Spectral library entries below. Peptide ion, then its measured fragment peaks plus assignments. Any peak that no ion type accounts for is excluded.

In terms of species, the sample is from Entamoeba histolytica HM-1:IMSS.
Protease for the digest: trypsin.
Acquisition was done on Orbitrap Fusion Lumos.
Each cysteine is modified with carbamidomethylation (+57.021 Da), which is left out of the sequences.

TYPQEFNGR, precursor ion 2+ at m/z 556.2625
120.081,"62" [Imm-F]
136.076,"20" [Imm-Y]
158.092,"4" [y1-NH3]
175.119,"20" [y1]
232.140,"4" [y2]
237.123,"100" [a2]
265.118,"9" [b2]
346.182,"5" [y3]
355.161,"9" [internal PQE]
366.675,"10" [y6-H2O++]
415.693,"24" [y7-NH3++]
424.207,"71" [y7++]
493.251,"22" [y4]
622.293,"49" [y5]
733.327,"16" [y6-NH3]
750.352,"37" [y6]
830.381,"4" [y7-NH3]
847.404,"95" [y7]
Match probability: 0.99

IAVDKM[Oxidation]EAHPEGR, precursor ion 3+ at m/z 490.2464
157.134,"51" [a2]
175.119,"56" [y1]
185.128,"49" [b2]
229.622,"26" [y4++]
232.139,"30" [y2]
458.237,"100" [y4]
561.269,"29" [y10-CH4SO++]
593.266,"35" [y10++]
595.294,"30" [y5]
795.376,"30" [y7]
Match probability: 0.99